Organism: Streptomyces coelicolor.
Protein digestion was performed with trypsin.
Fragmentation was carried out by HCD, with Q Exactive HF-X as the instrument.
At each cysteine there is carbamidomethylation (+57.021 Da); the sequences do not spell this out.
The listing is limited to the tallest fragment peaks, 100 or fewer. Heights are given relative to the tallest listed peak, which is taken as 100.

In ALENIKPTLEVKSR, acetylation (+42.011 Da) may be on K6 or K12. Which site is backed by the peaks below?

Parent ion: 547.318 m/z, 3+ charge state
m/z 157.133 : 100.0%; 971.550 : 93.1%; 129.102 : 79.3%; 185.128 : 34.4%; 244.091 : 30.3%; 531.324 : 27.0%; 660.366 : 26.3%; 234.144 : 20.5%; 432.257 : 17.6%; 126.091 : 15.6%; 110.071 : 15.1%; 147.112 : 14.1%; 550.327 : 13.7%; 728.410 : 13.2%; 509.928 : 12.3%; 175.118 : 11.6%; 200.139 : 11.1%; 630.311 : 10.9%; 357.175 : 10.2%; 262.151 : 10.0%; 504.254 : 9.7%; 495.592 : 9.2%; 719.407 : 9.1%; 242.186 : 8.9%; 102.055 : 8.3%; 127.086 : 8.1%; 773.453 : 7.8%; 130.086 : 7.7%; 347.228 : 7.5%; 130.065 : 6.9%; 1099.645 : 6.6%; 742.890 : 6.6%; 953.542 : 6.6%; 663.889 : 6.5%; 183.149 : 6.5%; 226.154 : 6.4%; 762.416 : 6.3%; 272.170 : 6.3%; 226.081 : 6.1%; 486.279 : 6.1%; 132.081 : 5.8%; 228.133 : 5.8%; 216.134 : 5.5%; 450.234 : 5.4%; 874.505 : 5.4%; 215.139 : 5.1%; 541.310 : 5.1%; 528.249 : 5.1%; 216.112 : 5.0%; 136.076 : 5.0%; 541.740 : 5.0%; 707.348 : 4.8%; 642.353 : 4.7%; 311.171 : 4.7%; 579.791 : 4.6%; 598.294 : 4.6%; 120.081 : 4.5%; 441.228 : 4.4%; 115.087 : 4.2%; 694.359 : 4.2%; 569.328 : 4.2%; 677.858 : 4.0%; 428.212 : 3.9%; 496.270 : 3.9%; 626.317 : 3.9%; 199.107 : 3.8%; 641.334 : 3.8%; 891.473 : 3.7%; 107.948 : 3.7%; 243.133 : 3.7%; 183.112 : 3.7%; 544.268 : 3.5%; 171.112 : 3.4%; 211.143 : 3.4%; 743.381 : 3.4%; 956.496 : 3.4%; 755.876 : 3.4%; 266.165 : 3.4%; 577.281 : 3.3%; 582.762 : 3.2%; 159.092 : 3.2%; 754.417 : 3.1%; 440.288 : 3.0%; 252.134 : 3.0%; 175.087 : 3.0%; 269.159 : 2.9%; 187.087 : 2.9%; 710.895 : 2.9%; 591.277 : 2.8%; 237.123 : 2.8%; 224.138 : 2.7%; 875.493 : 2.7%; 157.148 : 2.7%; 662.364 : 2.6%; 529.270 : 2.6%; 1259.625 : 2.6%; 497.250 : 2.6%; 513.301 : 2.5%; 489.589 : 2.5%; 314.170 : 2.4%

The modification is located at K12, i.e. ALENIKPTLEVK(+42.01)SR. A modification at K12 accounts for y(4) at 531.324, y(5) at 660.366 and y(8) at 971.550, whereas one at K6 does not.

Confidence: 0.99
Annotation:
175.118: y(1) +R
262.151: y(2) +S
432.257: y(3) +K(+42.01)
531.324: y(4) +V
266.165: y(4)(2+)
660.366: y(5) +E
773.453: y(6) +L
874.505: y(7) +T
971.550: y(8) +P
486.279: y(8)(2+)
1099.645: y(9) +K
550.327: y(9)(2+)
663.889: y(11)(2+) +NI
728.410: y(12)(2+) +E
185.128: b(2) +AL
314.170: b(3) +E
428.212: b(4) +N
642.353: y(5)-18
953.542: y(8)-18
719.407: y(12)-18(2+)
157.133: a(2)
541.310: parent-18(3+)
171.112: PT-28 internal
199.107: PT internal
200.139: NI-28 internal
215.139: TL internal
226.081: EN-18 internal
226.154: KP internal
228.133: NI internal
242.186: IK internal
243.133: LE internal
244.091: EN internal
357.175: LEN internal
440.288: IKPT internal
102.055: imm. E
126.091: imm. K(ac)-17